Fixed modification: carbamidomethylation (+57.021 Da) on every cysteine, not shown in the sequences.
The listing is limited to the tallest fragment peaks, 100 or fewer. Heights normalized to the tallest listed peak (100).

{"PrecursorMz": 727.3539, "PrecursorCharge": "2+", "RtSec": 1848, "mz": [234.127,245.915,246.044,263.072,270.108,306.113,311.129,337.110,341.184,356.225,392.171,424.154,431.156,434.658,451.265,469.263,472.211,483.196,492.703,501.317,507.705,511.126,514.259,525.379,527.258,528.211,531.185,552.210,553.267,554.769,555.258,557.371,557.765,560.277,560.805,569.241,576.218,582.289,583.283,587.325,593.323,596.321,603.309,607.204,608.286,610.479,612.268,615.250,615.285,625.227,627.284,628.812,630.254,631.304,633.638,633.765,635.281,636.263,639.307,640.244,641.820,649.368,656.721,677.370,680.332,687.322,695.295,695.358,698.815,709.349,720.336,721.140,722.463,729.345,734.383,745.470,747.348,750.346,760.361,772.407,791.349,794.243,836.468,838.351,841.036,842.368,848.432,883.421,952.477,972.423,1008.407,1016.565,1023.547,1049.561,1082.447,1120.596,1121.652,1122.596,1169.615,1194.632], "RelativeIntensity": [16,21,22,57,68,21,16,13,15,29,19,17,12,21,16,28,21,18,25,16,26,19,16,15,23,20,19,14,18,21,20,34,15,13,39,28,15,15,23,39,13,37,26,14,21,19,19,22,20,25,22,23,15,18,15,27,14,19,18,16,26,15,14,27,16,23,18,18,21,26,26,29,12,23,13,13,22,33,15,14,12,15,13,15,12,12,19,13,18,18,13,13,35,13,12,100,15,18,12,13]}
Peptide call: DM[+15.9949]APSTDYVIVAR (confidence 0.90)
Mods: oxidation on M2; Calculated mass: 1452.6919 Da; Explained intensity: 21%; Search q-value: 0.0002; Protein match: Ribonuclease P protein component (rnpA, Q576U1); Species: Brucella abortus; Precursor neutral mass: 1452.693 Da; Residues whose order the peaks leave open: D1-M2, S5-Y8, V9-R13
Labelled peaks: 263.072: b2 | 270.108: b3-CH4SO | 306.113: a3 | 431.156: b4 | 557.371: y5 | 560.805: y10^2 | 587.325: y11-H2O^2 | 596.321: y11^2 | 1023.547: y9 | 1120.596: y10

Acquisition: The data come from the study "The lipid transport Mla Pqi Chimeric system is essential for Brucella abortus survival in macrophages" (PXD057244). The sample was taken from Brucella abortus. Sample conditions: material: cell lysate; extract: Strep-tag affinity pull-down of MpcA (MagStrep XT beads). The proteins were cleaved with trypsin. MS used: timsTOF Pro.